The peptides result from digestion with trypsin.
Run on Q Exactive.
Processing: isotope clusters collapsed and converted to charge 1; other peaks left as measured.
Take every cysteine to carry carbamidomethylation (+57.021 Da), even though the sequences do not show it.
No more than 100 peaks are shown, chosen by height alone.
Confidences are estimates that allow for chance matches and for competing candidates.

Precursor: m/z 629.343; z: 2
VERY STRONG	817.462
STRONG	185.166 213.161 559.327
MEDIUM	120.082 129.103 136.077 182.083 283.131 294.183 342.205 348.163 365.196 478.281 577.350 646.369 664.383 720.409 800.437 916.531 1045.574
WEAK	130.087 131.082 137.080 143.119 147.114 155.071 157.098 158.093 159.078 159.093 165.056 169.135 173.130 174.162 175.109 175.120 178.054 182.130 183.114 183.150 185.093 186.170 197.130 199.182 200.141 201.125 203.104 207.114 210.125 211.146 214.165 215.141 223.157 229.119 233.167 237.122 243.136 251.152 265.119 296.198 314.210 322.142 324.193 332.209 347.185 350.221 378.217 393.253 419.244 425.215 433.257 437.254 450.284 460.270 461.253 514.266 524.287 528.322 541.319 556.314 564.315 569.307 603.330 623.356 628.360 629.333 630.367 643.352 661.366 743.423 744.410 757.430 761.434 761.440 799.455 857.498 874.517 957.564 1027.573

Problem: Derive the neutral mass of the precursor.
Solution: The value is 1256.671 Da, the product of (m/z − 1.00728) and 2.

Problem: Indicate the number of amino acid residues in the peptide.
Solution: It has 11 residues.

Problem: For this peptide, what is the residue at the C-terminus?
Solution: Tyrosine, Y.

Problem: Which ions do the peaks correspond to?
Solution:
y1	182.083
y2	283.131
b3	365.196
b4	478.281
b5	577.350
b6	664.383
b7	761.434
b8	874.517
y2-H2O	265.119
y10-H2O++	556.314
b2-H2O	210.125
b3-H2O	347.185
b4-H2O	460.270
b4-NH3	461.253
b6-H2O	646.369
b7-H2O	743.423
b7-NH3	744.410
b8-NH3	857.498
b9-H2O	957.564
a2	200.141
a4	450.284
internal VHL	350.221
internal HLVS	437.254
Y immonium	136.077
Y immonium isotope	137.080

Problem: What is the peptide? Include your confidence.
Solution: QVHLVSPLTTY
Conf.: 0.99

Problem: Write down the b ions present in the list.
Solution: b3, b4, b5, b6, b7 and b8.

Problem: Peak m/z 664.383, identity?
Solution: The peak at m/z 664.383 is b6: the first 6 residues (QVHLVS), charge 1+.

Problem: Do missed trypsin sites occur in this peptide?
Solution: Missed cleavages: none.